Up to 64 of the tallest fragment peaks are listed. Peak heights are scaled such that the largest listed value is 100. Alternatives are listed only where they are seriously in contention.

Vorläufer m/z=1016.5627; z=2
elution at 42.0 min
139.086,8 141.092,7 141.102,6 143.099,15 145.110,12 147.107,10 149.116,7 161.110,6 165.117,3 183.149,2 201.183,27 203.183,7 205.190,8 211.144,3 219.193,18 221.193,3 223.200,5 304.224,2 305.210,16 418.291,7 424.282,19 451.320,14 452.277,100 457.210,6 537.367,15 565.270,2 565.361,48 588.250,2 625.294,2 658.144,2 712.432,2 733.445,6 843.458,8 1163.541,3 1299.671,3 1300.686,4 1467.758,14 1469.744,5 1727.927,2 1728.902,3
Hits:
* (+304.21)-FIPAPLMDMFNK(+304.21): confident, 99%
Formula: C81[13C]14H150N20[15N]2O22S2
Calculated mass: 2031.1147 Da
Error: -1.9 ppm
Source protein: Complexin-1 (CPLX1, A0A3Q1ENJ0)
Position in protein: 121-132
Species: Acanthochromis polyacanthus
Interpreted peaks: internal-IP-28 183.149, internal-IP 211.144, tag ion 305.210, a1 424.282, y1 451.320, b1 452.277, internal-PLMD 457.210, a2 537.367, b2 565.361, internal-PLMDM 588.250, internal-PAPLMD 625.294, y3 712.432, b4 733.445, y4 843.458, y8 1299.671, b10 1467.758

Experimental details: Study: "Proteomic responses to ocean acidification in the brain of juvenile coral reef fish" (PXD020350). The sample originates from Acanthochromis polyacanthus. Digestion enzyme: trypsin. Instrument of acquisition: Q Exactive HF.